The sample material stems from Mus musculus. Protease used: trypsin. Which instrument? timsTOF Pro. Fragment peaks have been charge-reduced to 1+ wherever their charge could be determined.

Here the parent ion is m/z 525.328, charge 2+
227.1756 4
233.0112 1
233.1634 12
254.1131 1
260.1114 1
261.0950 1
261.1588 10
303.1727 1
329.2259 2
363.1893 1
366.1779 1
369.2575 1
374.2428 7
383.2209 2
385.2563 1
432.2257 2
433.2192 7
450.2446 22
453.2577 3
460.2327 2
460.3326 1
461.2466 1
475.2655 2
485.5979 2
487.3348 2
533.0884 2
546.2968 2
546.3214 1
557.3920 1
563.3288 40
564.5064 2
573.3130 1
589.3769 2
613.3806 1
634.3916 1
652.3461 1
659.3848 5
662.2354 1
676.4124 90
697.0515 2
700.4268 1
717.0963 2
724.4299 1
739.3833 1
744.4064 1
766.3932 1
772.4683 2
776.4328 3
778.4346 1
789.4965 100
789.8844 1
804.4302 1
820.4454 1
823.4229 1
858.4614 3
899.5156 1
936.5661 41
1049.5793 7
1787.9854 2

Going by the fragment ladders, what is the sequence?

Precursor neutral mass is 1048.641 Da (m/z 525.328, charge state 2+).

Reading the y ions from the C-terminus, with water plus a proton (19.018) as the start:
y 450.2446: +431.2268 = a stretch of undetermined residues
y 563.3288: +113.0842 = L/I
y 676.4124: +113.0836 = L/I
y 789.4965: +113.0841 = L/I
y 936.5661: +147.0696 = F
How far from the last y ion to MH+? 113.08 = L/I

The b series is read from the N-terminus and starts from a proton (1.007):
b2 261.1588: +260.1515 = a gap that may be F + L/I (this step gives no order)
b3 374.2428: +113.0840 = L/I

That gives LFLLL[gap 431.2268]; these steps do not settle the rest. Leu and Ile weigh the same, so both are written L.

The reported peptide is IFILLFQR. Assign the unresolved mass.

Gap 431.2268 -> FQR (431.228)
Whole peptide: calculated 1048.643 Da, measured 1048.641.

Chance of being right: 0.99
Annotated peaks: int. IL = 227.18; a(2)+ = 233.16; b(2)+ = 261.16; b(3)+ = 374.24; y(3)-NH3+ = 433.22; y(3)+ = 450.24; y(4)-NH3+ = 546.30; y(4)+ = 563.33; y(5)-NH3+ = 659.38; y(5)+ = 676.41; y(6)-NH3+ = 772.47; y(6)+ = 789.50; y(7)+ = 936.57